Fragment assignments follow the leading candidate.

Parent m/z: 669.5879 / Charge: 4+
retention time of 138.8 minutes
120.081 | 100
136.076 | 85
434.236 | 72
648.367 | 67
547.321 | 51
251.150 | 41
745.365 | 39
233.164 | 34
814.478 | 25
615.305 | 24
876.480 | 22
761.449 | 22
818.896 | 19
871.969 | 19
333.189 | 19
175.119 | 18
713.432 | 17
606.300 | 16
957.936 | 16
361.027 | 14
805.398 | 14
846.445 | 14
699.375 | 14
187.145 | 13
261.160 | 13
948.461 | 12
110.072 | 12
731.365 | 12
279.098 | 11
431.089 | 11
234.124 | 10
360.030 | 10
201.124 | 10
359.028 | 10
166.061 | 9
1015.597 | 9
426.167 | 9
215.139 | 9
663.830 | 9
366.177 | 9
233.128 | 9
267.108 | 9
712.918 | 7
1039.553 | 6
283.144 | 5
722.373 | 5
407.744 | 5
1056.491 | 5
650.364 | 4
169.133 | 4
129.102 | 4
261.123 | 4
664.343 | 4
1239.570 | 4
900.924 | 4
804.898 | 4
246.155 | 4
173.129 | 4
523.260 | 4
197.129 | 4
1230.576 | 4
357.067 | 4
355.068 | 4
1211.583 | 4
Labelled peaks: 175.119 y1 +R, 246.155 y2 +A, 333.189 y3 +S, 434.236 y4 +T, 547.321 y5 +I, 648.367 y6 +T, 761.449 y7 +L, 876.480 y8 +D, 1039.553 y9 +Y, 251.150 b2 +LH, 722.373 b5 +WER, 948.461 b7 +PE, 523.260 b8^2 +P, 615.305 b10^2 +PS, 663.830 b11^2 +P, 745.365 b12^2 +Y, 818.896 b13^2 +F, 957.936 b15^2 +YD, 1211.583 b10-18, 606.300 b10-18^2, 1056.491 b17-17^2, 187.145 internal LT-28, 197.129 internal LT-18, 215.139 internal LT, 233.128 internal PY-28, 261.123 internal PY, 279.098 internal YD, 426.167 internal FYD, 110.072 immonium H, 120.081 immonium F, 136.076 immonium Y
Sequence: LHWERPEPPSPYFYDLTITSAR
Probability: 99%
Calculated monoisotopic mass: 2674.3180 Da; Precursor error: +1.7 ppm; Backbone bonds with an ion: 16 of 21; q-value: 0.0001; Protein's organism: Macaca mulatta; Neutral mass: 2674.322 Da; Residues the ladder does not order: L1-H2, W3-R5, P6-E7, P9-S10

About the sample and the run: The analysed material came from Macaca mulatta. Sample details: material: cerebrospinal fluid. The digest was prepared with trypsin. Mass spectrometer: Q Exactive. Fragmentation method: HCD.